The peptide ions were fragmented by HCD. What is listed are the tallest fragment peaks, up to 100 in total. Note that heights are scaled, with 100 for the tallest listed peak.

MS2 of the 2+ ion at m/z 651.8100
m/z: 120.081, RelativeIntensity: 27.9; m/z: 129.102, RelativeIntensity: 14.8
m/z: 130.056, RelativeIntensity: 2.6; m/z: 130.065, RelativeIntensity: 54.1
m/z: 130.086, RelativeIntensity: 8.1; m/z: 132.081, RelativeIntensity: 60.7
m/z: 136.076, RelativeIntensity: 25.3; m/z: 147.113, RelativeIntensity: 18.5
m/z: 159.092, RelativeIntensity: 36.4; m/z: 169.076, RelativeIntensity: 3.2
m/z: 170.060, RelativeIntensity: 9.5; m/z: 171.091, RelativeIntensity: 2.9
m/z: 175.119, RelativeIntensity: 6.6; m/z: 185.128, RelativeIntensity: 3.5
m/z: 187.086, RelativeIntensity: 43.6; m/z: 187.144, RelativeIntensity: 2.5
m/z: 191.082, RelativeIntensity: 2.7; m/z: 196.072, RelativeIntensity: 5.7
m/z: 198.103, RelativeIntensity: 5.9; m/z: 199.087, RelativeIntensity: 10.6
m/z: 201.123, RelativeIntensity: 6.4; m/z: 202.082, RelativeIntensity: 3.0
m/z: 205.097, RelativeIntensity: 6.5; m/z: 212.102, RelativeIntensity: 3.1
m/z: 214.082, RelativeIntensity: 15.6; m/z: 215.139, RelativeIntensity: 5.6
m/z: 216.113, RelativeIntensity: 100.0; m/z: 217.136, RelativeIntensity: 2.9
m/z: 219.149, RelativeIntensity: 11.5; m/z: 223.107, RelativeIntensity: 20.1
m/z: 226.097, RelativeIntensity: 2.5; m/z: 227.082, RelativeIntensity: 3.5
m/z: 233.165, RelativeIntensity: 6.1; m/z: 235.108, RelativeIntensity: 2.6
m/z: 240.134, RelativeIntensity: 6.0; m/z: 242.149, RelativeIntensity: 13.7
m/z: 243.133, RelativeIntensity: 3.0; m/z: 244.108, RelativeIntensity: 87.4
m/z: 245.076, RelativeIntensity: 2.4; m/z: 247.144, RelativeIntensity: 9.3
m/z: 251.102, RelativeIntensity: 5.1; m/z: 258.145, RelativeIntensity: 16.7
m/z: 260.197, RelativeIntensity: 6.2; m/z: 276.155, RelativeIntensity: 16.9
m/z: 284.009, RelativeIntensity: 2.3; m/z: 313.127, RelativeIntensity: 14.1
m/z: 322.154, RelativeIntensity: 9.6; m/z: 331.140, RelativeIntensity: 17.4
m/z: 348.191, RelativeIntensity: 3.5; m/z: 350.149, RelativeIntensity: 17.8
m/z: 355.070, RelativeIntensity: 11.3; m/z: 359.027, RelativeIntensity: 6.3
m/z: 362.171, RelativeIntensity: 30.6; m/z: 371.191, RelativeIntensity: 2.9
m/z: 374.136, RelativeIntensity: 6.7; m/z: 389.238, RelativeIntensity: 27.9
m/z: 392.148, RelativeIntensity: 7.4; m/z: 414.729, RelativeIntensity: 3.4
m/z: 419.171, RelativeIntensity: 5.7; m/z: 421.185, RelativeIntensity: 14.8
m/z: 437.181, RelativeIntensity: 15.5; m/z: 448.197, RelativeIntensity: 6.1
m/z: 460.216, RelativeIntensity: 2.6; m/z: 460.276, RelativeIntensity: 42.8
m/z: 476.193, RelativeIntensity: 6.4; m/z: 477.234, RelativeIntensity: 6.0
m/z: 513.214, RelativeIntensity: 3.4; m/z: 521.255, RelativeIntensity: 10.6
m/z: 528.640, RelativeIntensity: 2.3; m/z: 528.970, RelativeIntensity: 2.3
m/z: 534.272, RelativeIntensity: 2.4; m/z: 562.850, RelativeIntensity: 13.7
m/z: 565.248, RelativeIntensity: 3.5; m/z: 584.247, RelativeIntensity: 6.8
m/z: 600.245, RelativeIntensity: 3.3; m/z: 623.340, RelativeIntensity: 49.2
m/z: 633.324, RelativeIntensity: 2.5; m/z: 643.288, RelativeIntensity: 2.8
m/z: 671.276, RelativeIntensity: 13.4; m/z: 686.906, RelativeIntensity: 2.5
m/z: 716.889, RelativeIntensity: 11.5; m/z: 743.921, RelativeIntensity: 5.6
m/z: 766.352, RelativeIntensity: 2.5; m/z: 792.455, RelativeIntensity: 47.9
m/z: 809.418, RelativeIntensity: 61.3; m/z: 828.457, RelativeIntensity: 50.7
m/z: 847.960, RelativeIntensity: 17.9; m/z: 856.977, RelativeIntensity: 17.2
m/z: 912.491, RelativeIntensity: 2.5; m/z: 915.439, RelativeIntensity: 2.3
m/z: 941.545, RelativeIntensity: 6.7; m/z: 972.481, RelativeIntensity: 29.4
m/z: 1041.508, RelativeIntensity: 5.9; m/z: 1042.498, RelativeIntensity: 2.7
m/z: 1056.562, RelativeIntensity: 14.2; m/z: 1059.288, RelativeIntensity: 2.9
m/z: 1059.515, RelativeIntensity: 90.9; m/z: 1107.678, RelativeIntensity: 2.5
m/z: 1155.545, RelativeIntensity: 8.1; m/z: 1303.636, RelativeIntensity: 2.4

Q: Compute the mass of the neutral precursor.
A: 1301.605 Da [(m/z − 1.00728) × 2].

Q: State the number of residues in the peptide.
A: Peptide length = 10 residues.

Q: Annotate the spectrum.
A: 147.113: y1, 276.155: y2, 389.238: y3, 460.276: y4, 623.340: y5, 809.418: y6, 972.481: y7, 1059.515: y8, 244.108: b2, 331.140: b3, 129.102: y1-H2O, 130.086: y1-NH3, 258.145: y2-H2O, 1041.508: y8-H2O, 521.255: y8-H2O(2+), 226.097: b2-H2O, 313.127: b3-H2O, 476.193: b4-H2O, 216.113: a2, 185.128: internal AL, 215.139: internal LE-CO, 223.107: internal SY-CO, 235.108: internal YA, 243.133: internal LE, 251.102: internal SY, 322.154: internal YW-CO, 348.191: internal YAL, 350.149: internal YW, 419.171: internal WSY-H2O, 421.185: internal WYA, 437.181: internal WSY, 477.234: internal YALE, 513.214: internal YWY, 534.272: internal WYAL, 584.247: internal YWYA, 600.245: internal SYWY, 136.076: imm. Y, 159.092: imm. W

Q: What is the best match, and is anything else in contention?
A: GWSYWYALEK
Posterior probability: 0.99
Lower-ranked matches: none found

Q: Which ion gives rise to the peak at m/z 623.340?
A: The peak at m/z 623.340 is y5: the last 5 residues (YALEK), charge 1+.